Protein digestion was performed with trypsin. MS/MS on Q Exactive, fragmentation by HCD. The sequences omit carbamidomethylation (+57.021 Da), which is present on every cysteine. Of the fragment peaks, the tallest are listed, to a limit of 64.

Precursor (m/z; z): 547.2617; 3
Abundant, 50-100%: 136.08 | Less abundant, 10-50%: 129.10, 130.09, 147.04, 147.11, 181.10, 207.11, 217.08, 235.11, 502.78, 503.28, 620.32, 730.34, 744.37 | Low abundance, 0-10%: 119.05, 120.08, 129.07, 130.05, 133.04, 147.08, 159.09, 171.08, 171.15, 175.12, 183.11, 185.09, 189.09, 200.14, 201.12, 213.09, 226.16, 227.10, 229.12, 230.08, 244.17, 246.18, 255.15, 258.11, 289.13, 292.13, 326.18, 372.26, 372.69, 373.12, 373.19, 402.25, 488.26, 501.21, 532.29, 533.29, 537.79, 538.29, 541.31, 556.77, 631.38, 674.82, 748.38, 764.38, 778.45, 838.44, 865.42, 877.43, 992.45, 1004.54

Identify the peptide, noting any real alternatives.
1. YQDDNPEFKEQVK 99%

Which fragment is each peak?
147.11 (y1); 246.18 (y2); 503.28 (y4); 631.38 (y5); 778.45 (y6); 1004.54 (y8); 502.78 (y8²⁺); 674.82 (y11²⁺); 292.13 (b2); 129.10 (y1-H2O); 130.09 (y1-NH3); 730.34 (y12-NH3²⁺); 120.08 (Imm-F); 136.08 (Imm-Y)

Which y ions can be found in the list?
y1, y2, y4, y5, y6, y8 and y11.

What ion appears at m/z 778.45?
m/z 778.45 is assigned as y6, that is, the last 6 residues (FKEQVK), charge 1+.

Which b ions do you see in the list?
b2.